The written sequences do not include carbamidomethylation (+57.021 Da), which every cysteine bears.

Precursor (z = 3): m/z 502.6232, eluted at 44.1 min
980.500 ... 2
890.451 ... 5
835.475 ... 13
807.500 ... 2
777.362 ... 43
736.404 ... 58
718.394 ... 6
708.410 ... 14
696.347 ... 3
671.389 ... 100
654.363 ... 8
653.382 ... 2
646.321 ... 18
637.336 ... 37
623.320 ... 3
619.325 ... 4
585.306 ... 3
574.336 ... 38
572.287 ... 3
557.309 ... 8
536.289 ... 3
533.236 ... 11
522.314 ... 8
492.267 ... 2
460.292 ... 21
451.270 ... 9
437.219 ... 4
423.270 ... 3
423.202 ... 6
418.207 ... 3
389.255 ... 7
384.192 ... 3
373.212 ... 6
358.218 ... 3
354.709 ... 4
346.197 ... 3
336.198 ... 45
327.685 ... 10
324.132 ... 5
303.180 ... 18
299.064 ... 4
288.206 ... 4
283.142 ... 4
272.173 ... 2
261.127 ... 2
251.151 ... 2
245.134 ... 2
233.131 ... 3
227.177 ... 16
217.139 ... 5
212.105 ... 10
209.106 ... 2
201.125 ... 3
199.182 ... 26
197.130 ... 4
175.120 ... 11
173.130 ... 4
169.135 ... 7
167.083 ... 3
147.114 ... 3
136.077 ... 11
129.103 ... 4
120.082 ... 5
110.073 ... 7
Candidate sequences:
1) SLLHADVVPNATIR 99%
Elemental formula: C66H112N20O20
Error: +7.7 ppm
Cleavages seen: 11 of 13
Residues the ladder does not order: S1-L2, L3-H4
Annotated peaks: 671.389 [y6]; 736.404 [b7]; 336.198 [y6^2+]; 574.336 [y5]; 637.336 [b6]; 199.182 [int(LL-CO)]; 460.292 [y4]; 227.177 [int(LL)]; 708.410 [a7]; 835.475 [b8]; 175.120 [y1]; 327.685 [y6-NH3^2+]; 212.105 [int(PN)]; 451.270 [b4]; 654.363 [y6-NH3]; 522.314 [b5]; 557.309 [y5-NH3]; 110.073 [imm. H]; 389.255 [y3]; 169.135 [int(VP-CO)]; 718.394 [b7-H2O]; 423.202 [int(HADV)]; 324.132 [int(HAD)]; 288.206 [y2]; 283.142 [int(PNA)]; 197.130 [int(VP)]; 619.325 [b6-H2O]; 173.130 [a2]; 437.219 [int(LHAD)]; 201.125 [b2]; 384.192 [int(PNAT)]; 653.382 [y6-H2O]; 251.151 [int(LH)]; 209.106 [int(HA)]

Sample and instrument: Sample: Homo sapiens. Fragmentation by HCD.